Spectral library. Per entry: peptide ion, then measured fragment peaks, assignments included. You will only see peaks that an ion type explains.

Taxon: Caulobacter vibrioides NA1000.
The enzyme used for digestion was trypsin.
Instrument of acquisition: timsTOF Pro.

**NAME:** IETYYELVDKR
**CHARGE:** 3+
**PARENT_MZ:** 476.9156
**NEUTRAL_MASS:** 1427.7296
mz	Height (%)	Ion
215.140	4	a2
237.122	19	internal-TY-CO
265.117	27	internal-TY
286.185	5	y2-NH3
299.138	20	internal-YY-CO
303.212	100	y2
327.131	4	internal-YY
418.241	36	y3
456.177	12	internal-YYE
517.310	33	y4
543.282	12	y8^2+
557.222	15	internal-ETYY
569.262	7	internal-YYEL
584.801	4	y9-H2O^2+
593.809	16	y9^2+
630.393	58	y5
649.320	12	y10-H2O^2+
670.310	5	b5
759.434	81	y6
922.498	96	y7
1085.555	10	y8
$$$$
Estimated probability: 0.99

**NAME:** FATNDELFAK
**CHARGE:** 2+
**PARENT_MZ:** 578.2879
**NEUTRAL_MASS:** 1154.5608
mz	Height (%)	Ion
219.111	6	b2
341.107	7	internal-NDE-H2O
359.120	5	internal-NDE
365.219	25	y3
460.167	7	internal-TNDE
478.303	16	y4
589.334	5	y5-H2O
607.345	21	y5
722.370	31	y6
773.348	6	b7-H2O
791.357	8	b7
819.384	8	y7-NH3
836.411	37	y7
919.455	7	y8-H2O
920.425	7	b8-H2O
937.461	100	y8
990.493	21	y9-H2O
1008.496	35	y9
$$$$
Estimated probability: 0.99

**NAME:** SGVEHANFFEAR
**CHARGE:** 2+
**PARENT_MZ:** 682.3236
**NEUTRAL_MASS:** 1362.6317
mz	Height (%)	Ion
375.198	4	y3
482.238	3	a5
510.227	7	b5
522.266	14	y4
673.314	4	prec-H2O^2+
783.384	4	y6
854.415	12	y7
991.477	15	y8
1120.521	6	y9
1363.636	100	prec
$$$$
Estimated probability: 0.99